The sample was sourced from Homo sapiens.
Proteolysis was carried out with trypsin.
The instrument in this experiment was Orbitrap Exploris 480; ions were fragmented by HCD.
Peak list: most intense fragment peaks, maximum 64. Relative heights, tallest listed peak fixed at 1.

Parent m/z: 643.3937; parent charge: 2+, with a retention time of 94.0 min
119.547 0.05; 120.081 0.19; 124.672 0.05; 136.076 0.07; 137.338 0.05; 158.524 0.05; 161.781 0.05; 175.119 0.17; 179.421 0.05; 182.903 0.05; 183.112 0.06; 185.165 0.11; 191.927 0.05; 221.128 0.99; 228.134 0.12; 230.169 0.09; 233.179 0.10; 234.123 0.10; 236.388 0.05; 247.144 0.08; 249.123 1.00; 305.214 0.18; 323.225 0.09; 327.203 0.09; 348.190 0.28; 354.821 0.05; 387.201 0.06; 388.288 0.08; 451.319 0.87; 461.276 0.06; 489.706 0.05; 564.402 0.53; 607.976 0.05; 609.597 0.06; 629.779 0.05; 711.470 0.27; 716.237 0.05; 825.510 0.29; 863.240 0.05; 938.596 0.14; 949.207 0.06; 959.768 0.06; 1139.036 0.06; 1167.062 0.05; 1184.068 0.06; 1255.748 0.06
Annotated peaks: 451.32: y(1) +K[+304.2071], 564.40: y(2) +I, 711.47: y(3) +F, 825.51: y(4) +N, 938.60: y(5) +L, 249.12: b(2) +TF, 348.19: b(3) +V, 461.28: b(4) +L, 221.13: a(2), 228.13: LN internal, 247.14: FV internal, 327.20: VLN internal, 120.08: Imm-F, 305.21: cleaved tag
Call: TFVLNFIK[+304.2071]
Probability correct: 99%
Modified residues: a TMTpro tag on K8; Elemental formula: C57[13C]7H101N11[15N]2O14; Calculated mass: 1284.7766 Da; Precursor mass error: -3.0 ppm; Cleavages seen: 6 of 7; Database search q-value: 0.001; Protein match: Vitamin K-dependent protein C (PROC, P04070); Organism: Homo sapiens; Precursor neutral mass: 1284.773 Da; Order not shown by the fragments: T1-F2